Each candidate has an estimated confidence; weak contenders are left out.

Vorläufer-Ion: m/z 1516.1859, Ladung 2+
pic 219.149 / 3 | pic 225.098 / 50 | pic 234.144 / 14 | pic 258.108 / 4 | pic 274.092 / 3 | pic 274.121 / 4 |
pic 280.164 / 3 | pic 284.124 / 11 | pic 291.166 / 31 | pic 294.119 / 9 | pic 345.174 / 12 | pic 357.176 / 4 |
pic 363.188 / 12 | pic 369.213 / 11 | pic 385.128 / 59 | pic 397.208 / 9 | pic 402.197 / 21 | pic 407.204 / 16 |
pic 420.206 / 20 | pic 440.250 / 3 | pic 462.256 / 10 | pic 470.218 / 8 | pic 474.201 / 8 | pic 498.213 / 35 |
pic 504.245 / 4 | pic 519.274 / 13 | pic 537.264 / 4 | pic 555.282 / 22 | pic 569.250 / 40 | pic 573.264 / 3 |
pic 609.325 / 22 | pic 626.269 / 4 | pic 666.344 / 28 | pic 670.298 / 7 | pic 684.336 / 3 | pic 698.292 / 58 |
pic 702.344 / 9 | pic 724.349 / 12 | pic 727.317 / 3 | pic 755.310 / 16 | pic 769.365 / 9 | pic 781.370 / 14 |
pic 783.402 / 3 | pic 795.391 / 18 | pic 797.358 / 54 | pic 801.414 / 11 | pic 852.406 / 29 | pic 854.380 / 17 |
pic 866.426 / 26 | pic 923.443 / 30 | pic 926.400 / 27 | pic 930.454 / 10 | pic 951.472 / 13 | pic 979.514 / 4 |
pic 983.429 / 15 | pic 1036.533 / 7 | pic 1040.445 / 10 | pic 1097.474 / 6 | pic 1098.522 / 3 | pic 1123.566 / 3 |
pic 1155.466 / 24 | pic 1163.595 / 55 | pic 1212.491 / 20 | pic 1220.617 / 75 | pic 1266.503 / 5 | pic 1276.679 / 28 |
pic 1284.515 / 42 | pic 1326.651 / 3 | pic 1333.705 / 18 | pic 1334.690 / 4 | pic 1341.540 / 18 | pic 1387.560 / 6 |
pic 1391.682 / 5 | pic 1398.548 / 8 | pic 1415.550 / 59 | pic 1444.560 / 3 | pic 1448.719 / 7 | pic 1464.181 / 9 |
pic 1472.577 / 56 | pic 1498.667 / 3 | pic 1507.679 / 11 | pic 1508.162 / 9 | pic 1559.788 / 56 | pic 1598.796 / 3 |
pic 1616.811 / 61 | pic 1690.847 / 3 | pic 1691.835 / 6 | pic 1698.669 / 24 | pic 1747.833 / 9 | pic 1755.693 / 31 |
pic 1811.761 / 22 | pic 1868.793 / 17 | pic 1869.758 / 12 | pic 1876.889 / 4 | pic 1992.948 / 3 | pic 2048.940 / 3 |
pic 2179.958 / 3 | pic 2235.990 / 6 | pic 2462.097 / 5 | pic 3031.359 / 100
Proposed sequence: SHC(cam)IAEVENDEMPADLPSLAADFVE(cam)SK (prob. 0.65); SHC(cam)IAEVENDEMPADLPSLAAD(cam)FVESK (prob. 0.05); another sequence or form (prob. 0.30)
Localization is not certain.
Neutral mass: 3030.357 Da
Labelled peaks for the leading candidate: 225.098 b(2), 234.144 y(2), 258.108 int. AAD, 274.121 int. C(cam)I, 284.124 int. PAD, 369.213 int. PSLA, 385.128 b(3), 397.208 int. PADL, 402.197 y(3)-H2O, 420.206 y(3), 440.250 int. PSLAA, 470.218 a(4), 474.201 int. C(cam)IAE, 498.213 b(4), 519.274 y(4), 569.250 b(5), 666.344 y(5), 670.298 a(6), 698.292 b(6), 769.365 a(7), 781.370 y(6), 797.358 b(7), 852.406 y(7), 923.443 y(8), 926.400 b(8), 1036.533 y(9), 1040.445 b(9), 1123.566 y(10), 1155.466 b(10), 1220.617 y(11), 1266.503 b(11)-H2O, 1284.515 b(11), 1333.705 y(12), 1387.560 a(12), 1415.550 b(12), 1448.719 y(13), 1507.679 precursor-NH3++, 1598.796 y(15)-H2O, 1616.811 y(15), 1698.669 b(15), 1747.833 y(16), 1811.761 b(16), 1876.889 y(17), 2179.958 b(20), 3031.359 precursor

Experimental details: The origin of the sample is Homo sapiens. CSF 50 ul, RapigestSF denaturation, DTT reduction, IAM alkylation, overnight trypsin digestion, desalting; nanoLC (EASY-nLC 1000) Q Exactive Plus, 120 min gradient, DDA HCD. Sample conditions: material: cerebrospinal fluid. Proteins were digested with trypsin. Fragment m/z values are singly charged equivalents where a charge could be assigned, and as recorded otherwise.